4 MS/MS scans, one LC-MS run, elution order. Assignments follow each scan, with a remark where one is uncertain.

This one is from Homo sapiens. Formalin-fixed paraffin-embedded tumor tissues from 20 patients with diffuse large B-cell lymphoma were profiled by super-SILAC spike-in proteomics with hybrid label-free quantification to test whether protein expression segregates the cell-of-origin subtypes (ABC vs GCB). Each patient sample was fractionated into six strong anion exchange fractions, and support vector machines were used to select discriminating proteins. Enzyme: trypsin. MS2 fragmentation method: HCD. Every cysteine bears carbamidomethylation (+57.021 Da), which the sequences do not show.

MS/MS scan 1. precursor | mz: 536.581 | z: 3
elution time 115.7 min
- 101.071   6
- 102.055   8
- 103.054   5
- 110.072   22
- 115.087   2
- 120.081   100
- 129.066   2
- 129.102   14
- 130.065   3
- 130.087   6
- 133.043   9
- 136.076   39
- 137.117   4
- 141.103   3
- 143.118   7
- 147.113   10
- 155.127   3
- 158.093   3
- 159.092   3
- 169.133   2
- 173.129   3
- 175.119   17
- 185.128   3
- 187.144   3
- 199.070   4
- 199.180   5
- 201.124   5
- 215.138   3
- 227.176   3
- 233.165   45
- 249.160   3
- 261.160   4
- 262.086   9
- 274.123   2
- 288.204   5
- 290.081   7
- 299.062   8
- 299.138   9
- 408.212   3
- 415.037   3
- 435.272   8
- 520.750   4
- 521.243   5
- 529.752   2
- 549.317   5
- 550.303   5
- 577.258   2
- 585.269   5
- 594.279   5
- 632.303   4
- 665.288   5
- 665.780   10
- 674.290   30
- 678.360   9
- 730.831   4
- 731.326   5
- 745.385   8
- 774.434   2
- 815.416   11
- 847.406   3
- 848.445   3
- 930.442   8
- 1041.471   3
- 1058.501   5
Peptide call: FICEQDHQ(+0.98)NFLR, leaning, 65%; or FICEQDHQN(+0.98)FLR, doubtful, 35%
Too few site-determining ions to place the modification firmly.
Annotation for the first candidate: 175.119 is y1 | 288.204 is y2 | 435.272 is y3 | 549.317 is y4 | 678.360 is y5 | 815.416 is y6 | 408.212 is y6^2 | 930.442 is y7 | 1058.501 is y8 | 529.752 is y8^2 | 594.279 is y9^2 | 674.290 is y10^2 | 730.831 is y11^2 | 261.160 is b2 | 158.093 is y1-17 | 1041.471 is y8-17 | 520.750 is y8-18^2 | 521.243 is y8-17^2 | 585.269 is y9-18^2 | 665.288 is y10-18^2 | 665.780 is y10-17^2 | 233.165 is a2 | 262.086 is int(CE-28) | 274.123 is int(IC) | 290.081 is int(CE) | 101.071 is immonium Q | 102.055 is immonium E | 110.072 is immonium H | 120.081 is immonium F | 133.043 is immonium C(cam) | 731.326 is y11^2 iso1

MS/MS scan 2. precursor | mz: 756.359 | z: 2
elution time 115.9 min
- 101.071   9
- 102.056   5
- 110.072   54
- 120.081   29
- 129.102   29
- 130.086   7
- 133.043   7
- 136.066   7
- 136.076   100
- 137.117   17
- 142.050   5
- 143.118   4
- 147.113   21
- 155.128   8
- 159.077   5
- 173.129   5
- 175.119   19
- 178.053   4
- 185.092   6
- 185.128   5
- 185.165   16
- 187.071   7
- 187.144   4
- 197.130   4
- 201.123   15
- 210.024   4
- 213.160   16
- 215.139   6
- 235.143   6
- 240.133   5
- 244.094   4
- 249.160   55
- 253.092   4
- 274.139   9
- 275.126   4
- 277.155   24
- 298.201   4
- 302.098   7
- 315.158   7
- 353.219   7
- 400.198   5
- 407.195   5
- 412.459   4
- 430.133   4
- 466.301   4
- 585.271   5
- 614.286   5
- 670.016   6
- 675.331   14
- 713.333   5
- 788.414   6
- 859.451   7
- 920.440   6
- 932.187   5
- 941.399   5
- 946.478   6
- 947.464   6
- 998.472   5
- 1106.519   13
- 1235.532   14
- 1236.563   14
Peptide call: YLECSALQ(+0.98)QDGVK, tentative, 60%; or YLECSALQQ(+0.98)DGVK, tentative, 40%
Too few site-determining ions to place the modification firmly.
Annotation for the first candidate: 147.113 is y1 | 675.331 is y6 | 788.414 is y7 | 859.451 is y8 | 946.478 is y9 | 1106.519 is y10 | 277.155 is b2 | 129.102 is y1-18 | 130.086 is y1-17 | 249.160 is a2 | 101.071 is immonium Q | 102.056 is immonium E | 133.043 is immonium C(cam) | 136.076 is immonium Y

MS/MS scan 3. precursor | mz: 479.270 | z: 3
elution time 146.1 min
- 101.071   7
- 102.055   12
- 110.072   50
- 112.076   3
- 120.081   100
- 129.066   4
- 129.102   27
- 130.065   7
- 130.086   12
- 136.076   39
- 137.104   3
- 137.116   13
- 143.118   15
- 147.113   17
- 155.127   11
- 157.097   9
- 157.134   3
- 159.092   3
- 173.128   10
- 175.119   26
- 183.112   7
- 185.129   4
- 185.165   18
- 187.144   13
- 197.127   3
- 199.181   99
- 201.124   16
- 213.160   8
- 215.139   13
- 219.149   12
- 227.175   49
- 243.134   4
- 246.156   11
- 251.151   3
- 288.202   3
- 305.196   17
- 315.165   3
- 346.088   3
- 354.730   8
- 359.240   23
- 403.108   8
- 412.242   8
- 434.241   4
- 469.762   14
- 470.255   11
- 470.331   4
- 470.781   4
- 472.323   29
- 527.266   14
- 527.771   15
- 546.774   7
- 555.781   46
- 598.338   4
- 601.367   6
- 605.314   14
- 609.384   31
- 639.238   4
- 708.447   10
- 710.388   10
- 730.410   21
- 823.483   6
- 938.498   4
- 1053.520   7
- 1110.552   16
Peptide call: LLVGN(+0.98)DDVHIIAR, confident, 99%
Share of listed intensity explained: 60%
Residues whose order the peaks leave open: none
Annotation: 175.119 is y1 | 246.156 is y2 | 359.240 is y3 | 472.323 is y4 | 609.384 is y5 | 305.196 is y5^2 | 708.447 is y6 | 354.730 is y6^2 | 823.483 is y7 | 412.242 is y7^2 | 938.498 is y8 | 469.762 is y8^2 | 1053.520 is y9 | 527.266 is y9^2 | 1110.552 is y10 | 555.781 is y10^2 | 605.314 is y11^2 | 227.175 is b2 | 546.774 is y10-18^2 | 199.181 is a2 | 129.102 is int(VG-28) | 157.097 is int(VG) | 157.134 is int(IA-28) | 185.129 is int(IA) | 185.165 is int(LV-28) | 213.160 is int(LV) | 251.151 is int(HI) | 346.088 is int(N(+0.98)DD) | 403.108 is int(GN(+0.98)DD) | 110.072 is immonium H | 527.771 is y9^2 iso1

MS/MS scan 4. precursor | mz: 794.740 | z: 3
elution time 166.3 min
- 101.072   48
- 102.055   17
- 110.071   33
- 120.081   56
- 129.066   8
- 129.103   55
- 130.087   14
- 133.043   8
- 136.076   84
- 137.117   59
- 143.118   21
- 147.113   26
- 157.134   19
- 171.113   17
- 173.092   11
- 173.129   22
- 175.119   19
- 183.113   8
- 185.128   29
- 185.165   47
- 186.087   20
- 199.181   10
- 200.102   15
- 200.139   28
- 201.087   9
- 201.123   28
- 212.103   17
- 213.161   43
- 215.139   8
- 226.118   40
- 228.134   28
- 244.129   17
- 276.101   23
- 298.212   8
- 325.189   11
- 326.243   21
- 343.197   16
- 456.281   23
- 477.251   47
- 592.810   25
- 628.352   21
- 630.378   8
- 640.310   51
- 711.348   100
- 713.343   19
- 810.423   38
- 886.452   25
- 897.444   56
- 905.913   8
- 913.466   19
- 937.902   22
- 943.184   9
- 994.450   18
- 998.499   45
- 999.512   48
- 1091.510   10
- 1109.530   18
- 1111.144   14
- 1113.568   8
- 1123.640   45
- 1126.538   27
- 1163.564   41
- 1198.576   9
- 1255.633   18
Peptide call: DKVLTAEELNAAQTSVAYGCIK selected as M+1, fairly confident, 90%
Share of listed intensity explained: 59%
Residues whose order the peaks leave open: D1-K2, T5-E8, L9-N10, A12-Q13, G19-I21
Annotation: 147.113 is y1 | 477.251 is y4 | 640.310 is y5 | 711.348 is y6 | 810.423 is y7 | 897.444 is y8 | 998.499 is y9 | 244.129 is b2 | 343.197 is b3 | 456.281 is b4 | 886.452 is b8 | 1113.568 is b10 | 592.810 is b11^2 | 129.103 is y1-18 | 130.087 is y1-17 | 1109.530 is y10-17 | 226.118 is b2-18 | 325.189 is b3-18 | 143.118 is int(VA-28) | 171.113 is int(VA) | 173.092 is int(TA) | 185.165 is int(VL-28) | 186.087 is int(NA) | 200.102 is int(AQ) | 200.139 is int(LN-28) | 201.087 is int(AE) | 213.161 is int(VL) | 215.139 is int(LT) | 228.134 is int(LN) | 101.072 is immonium Q | 102.055 is immonium E | 133.043 is immonium C(cam) | 136.076 is immonium Y